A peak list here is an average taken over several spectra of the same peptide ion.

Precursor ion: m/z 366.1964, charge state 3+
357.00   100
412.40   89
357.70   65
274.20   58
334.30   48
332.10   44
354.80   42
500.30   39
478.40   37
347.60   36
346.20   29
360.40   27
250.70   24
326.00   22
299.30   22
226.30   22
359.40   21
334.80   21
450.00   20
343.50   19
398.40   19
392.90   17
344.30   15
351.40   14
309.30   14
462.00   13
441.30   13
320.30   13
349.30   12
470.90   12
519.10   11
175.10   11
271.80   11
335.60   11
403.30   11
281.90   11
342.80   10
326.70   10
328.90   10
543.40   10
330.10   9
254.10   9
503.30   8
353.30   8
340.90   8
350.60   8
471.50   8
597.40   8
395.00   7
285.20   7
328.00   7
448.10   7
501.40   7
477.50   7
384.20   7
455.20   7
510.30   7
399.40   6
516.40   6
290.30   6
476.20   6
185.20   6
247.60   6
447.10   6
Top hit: RPVEDPEVR [confident, 99%]
Calculated monoisotopic mass: 1095.5673 Da
Share of listed intensity explained: 31%
From protein: Tetratricopeptide repeat protein 1 (tpr1, O42668)
Order not shown by the fragments: E4-D5
Identified fragments: 175.10 is y1, 274.20 is y2, 403.30 is y3, 500.30 is y4, 250.70 is y4(2+), 470.90 is y8(2+), 254.10 is b2, 353.30 is b3, 347.60 is b6(2+), 412.40 is b7(2+), 299.30 is b5(2+) or y5-H2O(2+), 462.00 is b8(2+) or y8-H2O(2+), 360.40 is p-H2O(3+), 501.40 is y4 isotope

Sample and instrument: The sample material stems from Schizosaccharomyces pombe. The fragmentation method was CID. Fragments were measured at unit resolution, so match them within 0.5 m/z.